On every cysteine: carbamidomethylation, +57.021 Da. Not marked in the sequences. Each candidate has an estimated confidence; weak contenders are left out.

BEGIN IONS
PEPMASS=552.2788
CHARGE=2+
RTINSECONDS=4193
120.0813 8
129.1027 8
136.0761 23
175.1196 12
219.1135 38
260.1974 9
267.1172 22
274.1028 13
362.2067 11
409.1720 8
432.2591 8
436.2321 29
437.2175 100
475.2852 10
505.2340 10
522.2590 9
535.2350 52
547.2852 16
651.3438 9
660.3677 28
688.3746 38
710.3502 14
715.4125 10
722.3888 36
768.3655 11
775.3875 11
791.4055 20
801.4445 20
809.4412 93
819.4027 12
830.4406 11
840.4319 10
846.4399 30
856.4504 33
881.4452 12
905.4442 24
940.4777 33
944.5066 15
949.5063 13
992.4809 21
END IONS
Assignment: YMSGEYIIK
P(correct): 90%
Mods: none
Matched intensity: 23%
Backbone bonds with an ion: 3 of 8
Measured neutral mass: 1102.543 Da
Order taken from the database: S3-I7, I8-K9
Fragment ions: 129.1027: y1-H2O, 136.0761: imm. Y, 260.1974: y2, 267.1172: a2, 274.1028: int SGE, 809.4412: y7, 940.4777: y8

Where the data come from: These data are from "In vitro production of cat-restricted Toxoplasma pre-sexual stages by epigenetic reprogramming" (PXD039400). Organisms in this study: Homo sapiens and Toxoplasma gondii RH. Sample details: strain: RH AP2XII-1 mAID / AP2XI-2 mAID; material: infected human foreskin fibroblast cells; genotype: AP2XII-1 and AP2XI-2 conditional double knockdown (auxin-inducible degron); treatment: indole-3-acetic acid (AP2 depletion); time: 48 h; medium: DMEM with 10% fetal bovine serum. Peptides were produced with trypsin as the protease. Acquired on Q Exactive HF.